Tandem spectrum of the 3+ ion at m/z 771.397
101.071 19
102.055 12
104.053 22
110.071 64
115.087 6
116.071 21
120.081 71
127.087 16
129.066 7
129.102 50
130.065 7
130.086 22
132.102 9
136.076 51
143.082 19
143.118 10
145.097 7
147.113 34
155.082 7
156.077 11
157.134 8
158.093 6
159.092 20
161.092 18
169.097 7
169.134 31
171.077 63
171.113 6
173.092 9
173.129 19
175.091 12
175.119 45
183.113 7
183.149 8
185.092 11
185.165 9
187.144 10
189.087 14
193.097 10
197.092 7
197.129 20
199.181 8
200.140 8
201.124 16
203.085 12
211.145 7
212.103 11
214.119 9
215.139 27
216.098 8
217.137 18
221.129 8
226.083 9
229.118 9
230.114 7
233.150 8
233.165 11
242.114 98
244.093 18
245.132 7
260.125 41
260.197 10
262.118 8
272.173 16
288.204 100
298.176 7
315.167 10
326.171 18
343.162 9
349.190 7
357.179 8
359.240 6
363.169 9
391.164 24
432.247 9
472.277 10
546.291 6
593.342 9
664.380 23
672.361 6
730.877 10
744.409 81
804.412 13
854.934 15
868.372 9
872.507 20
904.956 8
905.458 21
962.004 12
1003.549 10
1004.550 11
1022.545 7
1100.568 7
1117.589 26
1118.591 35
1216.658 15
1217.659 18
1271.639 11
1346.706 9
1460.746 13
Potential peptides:
1. STAMLTTFNEVNMKPIMDLR (0.90)
Mods: none
Theoretical neutral mass: 2311.1374 Da
Intensity explained: 43%
Backbone bonds with an ion: 11 of 19
Observed mass: 2311.169 Da
Termini: one end was not made by the enzyme
Stretches of unproven order: S1-T2, T6-E10, P15-D18
Peaks accounted for: 175.119 y1+, 288.204 y2+, 744.409 y6+, 872.507 y7+, 1003.549 y8+, 1117.589 y9+, 1216.658 y10+, 904.956 y15++, 189.087 b2+, 260.125 b3+, 391.164 b4+, 158.093 y1-NH3+, 1100.568 y9-NH3+, 171.077 b2-H2O+, 242.114 b3-H2O+, 161.092 a2+, 363.169 a4+, 343.162 int NEV, 102.055 imm. E, 104.053 imm. M, 120.081 imm. F, 1004.550 y8+ 13C, 1118.591 y9+ 13C, 1217.659 y10+ 13C

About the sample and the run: The proteins were cleaved with trypsin. Fragmentation was carried out by HCD.